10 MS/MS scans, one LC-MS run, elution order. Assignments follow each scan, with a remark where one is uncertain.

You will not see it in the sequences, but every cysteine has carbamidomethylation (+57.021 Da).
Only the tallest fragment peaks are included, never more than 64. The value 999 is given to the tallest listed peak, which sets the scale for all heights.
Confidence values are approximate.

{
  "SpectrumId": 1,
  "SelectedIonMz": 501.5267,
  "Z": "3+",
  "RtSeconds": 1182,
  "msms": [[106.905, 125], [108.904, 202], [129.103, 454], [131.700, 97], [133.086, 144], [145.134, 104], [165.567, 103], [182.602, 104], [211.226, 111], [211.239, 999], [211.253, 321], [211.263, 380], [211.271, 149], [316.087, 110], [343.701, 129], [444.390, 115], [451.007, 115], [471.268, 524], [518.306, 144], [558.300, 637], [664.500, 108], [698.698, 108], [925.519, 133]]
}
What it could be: not identified

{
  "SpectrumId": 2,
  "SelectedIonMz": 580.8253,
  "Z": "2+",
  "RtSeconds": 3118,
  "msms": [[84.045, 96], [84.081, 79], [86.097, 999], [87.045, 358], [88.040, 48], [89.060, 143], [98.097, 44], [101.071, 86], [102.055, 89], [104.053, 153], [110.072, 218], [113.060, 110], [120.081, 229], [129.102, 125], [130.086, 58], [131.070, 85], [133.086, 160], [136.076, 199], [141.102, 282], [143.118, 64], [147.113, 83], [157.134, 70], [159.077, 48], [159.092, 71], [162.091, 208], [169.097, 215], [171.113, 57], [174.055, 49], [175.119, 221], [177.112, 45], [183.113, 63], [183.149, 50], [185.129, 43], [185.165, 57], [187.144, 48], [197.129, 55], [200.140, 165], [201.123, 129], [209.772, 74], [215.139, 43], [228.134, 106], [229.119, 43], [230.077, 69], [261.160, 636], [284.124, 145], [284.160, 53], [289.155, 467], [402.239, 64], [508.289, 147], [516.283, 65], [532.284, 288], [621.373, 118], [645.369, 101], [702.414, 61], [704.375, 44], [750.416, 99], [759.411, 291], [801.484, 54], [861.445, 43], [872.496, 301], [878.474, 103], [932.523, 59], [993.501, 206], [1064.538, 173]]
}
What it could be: none found

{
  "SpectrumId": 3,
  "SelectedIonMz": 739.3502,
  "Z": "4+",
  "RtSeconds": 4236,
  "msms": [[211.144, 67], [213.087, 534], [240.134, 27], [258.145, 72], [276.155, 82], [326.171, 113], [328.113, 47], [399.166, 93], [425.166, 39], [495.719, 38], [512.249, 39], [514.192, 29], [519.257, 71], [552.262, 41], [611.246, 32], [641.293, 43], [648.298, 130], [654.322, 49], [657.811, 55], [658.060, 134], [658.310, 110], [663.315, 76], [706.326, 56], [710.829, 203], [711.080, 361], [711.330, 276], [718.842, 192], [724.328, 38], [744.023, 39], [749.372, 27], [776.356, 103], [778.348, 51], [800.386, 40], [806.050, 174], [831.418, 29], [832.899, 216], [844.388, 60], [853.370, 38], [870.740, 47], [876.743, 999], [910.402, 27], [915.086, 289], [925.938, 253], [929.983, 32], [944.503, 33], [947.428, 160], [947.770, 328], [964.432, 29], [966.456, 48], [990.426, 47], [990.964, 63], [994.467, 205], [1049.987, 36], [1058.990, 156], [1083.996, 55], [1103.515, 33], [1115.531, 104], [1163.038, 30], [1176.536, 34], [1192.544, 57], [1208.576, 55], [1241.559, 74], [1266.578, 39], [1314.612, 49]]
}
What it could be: unassigned

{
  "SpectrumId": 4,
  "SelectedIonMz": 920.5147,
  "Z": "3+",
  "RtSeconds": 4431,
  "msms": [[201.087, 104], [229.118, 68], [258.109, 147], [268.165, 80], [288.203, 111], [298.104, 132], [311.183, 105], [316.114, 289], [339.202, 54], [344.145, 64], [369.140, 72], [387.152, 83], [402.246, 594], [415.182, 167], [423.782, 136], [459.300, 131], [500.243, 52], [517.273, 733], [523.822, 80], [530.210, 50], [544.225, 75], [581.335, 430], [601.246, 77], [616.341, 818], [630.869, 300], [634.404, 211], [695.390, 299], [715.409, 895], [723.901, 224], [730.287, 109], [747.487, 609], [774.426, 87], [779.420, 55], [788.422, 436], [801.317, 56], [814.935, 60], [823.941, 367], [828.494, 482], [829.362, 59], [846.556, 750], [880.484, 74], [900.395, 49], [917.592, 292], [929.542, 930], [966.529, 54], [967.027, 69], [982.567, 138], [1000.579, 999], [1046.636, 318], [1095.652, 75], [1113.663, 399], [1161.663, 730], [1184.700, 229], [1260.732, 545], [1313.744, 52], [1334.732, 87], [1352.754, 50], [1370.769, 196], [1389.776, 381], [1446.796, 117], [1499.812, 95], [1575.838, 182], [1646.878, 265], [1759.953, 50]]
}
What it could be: unassigned

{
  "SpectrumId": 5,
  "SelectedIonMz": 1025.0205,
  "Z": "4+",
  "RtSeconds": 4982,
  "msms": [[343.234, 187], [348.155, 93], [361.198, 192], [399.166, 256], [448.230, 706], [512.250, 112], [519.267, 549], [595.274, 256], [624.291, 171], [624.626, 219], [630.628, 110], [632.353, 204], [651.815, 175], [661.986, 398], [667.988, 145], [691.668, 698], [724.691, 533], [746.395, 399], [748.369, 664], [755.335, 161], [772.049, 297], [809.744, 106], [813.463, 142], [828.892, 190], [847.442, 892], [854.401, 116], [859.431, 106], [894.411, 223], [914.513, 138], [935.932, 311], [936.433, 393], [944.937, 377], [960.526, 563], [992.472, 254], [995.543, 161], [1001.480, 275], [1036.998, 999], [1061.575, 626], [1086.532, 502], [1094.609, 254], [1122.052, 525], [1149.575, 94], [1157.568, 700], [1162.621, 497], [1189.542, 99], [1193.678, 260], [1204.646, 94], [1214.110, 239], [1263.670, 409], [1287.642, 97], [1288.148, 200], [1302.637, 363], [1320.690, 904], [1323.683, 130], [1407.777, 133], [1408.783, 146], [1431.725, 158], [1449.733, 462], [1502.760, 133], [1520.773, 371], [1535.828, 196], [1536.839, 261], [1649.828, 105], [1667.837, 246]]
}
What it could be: unassigned

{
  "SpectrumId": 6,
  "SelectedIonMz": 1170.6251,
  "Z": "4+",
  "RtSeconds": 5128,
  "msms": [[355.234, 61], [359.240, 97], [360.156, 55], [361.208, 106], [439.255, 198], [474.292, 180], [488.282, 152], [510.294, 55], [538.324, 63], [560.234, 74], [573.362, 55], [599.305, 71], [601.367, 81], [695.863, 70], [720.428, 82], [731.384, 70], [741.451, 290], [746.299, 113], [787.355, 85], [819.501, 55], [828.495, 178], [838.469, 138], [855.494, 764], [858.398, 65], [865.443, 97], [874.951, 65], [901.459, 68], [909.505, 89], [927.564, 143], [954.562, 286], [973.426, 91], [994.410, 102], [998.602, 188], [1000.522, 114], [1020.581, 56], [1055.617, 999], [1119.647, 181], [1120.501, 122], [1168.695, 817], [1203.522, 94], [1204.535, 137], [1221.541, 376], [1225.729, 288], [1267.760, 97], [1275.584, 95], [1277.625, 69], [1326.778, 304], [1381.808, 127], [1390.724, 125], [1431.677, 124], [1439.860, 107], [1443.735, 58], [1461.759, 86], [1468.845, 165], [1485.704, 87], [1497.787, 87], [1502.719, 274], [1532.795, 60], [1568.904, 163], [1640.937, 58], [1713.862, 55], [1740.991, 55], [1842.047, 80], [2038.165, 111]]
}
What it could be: unidentified
Seems to contain ions of: NLPFDAEADFTPIAPLVEVSNVLTVNPAVLDVK/3 at m/z 1169.96, with y3 361.208, y4 474.292, y5 573.362, y7 741.451, y8 855.494, b8 858.398, y9 954.562, b9 973.426, b10 1120.501, y11 1168.695, b11 1221.541, y12 1267.760, y13 1381.808, b13 1431.677, y14 1468.845, b14 1502.719

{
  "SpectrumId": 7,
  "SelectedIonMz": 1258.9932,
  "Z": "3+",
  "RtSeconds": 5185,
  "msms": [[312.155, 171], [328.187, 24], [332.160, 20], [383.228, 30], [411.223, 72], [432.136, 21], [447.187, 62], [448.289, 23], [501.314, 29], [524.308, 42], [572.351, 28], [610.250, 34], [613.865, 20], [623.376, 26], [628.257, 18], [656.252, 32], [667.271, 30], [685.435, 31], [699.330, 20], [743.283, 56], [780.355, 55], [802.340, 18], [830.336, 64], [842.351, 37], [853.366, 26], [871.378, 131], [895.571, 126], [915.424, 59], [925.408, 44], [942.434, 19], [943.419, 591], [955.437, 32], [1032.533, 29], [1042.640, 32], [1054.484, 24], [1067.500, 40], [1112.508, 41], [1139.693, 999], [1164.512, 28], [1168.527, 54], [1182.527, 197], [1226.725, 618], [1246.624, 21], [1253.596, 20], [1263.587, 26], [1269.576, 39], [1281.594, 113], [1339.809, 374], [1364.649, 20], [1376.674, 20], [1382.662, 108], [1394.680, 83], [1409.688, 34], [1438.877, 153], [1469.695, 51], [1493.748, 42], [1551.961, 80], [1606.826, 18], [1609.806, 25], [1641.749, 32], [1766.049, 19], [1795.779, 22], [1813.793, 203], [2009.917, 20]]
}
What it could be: no confident match

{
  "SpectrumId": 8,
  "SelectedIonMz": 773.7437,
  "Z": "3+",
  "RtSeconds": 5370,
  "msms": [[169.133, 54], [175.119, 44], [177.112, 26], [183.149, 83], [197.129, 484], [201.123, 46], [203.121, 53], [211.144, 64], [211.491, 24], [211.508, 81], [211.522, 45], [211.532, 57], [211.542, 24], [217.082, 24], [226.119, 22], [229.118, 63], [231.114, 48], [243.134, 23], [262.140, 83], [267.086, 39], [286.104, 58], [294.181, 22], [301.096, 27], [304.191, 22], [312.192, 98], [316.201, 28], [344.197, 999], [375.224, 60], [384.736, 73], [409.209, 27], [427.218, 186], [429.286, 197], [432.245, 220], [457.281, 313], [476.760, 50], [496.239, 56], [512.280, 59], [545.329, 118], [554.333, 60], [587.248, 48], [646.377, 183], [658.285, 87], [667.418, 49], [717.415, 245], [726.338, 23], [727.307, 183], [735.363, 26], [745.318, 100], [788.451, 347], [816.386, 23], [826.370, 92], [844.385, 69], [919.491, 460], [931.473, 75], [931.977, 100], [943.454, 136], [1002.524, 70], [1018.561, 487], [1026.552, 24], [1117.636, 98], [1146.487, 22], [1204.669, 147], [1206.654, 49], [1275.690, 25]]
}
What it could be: no confident match

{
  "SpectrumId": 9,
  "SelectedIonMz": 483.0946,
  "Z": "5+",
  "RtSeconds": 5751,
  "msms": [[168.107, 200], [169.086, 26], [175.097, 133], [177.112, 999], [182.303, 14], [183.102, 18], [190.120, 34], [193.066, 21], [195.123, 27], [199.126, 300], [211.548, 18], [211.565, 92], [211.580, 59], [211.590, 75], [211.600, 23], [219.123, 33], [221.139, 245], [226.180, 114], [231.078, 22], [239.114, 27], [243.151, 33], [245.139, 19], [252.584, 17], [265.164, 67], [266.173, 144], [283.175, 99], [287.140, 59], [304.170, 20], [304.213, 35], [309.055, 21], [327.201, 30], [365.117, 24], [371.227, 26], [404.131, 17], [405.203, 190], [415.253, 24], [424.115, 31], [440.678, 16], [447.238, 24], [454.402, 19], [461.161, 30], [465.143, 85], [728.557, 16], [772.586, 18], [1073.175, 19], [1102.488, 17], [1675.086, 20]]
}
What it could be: no peptide assigned

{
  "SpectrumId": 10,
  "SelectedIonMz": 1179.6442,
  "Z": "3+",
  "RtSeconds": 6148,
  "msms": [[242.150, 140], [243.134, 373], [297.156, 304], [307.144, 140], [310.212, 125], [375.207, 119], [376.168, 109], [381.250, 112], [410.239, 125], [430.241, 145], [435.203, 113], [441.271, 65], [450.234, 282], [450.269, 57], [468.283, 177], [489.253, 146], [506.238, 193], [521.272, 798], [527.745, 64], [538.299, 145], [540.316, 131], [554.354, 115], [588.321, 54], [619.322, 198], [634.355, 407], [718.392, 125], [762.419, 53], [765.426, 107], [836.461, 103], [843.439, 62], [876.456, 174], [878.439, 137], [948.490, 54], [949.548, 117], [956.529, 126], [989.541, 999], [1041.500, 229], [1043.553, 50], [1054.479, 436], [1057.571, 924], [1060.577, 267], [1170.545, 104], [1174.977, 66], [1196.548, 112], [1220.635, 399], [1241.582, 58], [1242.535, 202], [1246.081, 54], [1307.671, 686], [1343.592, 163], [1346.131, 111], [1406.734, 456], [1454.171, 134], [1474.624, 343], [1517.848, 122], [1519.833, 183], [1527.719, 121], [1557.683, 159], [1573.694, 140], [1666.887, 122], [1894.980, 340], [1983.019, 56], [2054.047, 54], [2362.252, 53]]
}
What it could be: unassigned

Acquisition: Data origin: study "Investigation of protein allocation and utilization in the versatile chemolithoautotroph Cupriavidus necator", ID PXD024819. The specimen is from Cupriavidus necator H16. Protein digestion was performed with trypsin. Instrument: Q Exactive HF, HCD.